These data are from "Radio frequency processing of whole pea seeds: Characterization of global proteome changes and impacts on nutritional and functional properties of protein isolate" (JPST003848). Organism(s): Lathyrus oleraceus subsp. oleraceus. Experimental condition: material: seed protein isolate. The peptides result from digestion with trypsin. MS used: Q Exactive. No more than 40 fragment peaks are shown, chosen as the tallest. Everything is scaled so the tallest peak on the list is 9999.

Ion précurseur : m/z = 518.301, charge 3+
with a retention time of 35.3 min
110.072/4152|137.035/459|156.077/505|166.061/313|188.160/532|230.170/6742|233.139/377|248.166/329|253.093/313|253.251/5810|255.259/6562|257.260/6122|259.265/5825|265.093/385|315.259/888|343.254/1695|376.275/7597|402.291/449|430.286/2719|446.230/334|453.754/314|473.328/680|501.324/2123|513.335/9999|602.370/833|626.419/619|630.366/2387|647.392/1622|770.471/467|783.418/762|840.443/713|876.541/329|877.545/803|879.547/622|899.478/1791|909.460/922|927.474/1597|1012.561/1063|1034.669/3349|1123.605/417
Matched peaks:
- immonium H, 110.072
- tag ion, 230.170
- a1, 315.259
- b1, 343.254
- y1, 376.275
- a2, 402.291
- b2, 430.286
- y6-NH3++, 453.754
- a3, 473.328
- b3, 501.324
- y2, 513.335
- a4, 602.370
- y3, 626.419
- b4, 630.366
- y5, 770.471
- b5, 783.418
- b6, 840.443
- a7, 899.478
- b7-H2O, 909.460
- b7, 927.474
- y8, 1123.605
Likeliest peptide: [+229.1629]-LSAEH[+15.9949]GSLHK[+229.1629] - 90%
PTMs: a TMT 6/10/11-plex tag on the N-terminus, oxidation on H5 and a TMT 6/10/11-plex tag on K10
Chemical formula: C62[13C]8H115N17[15N]2O20
Bonds covered: 9 of 9
Measured neutral mass: 1551.881 Da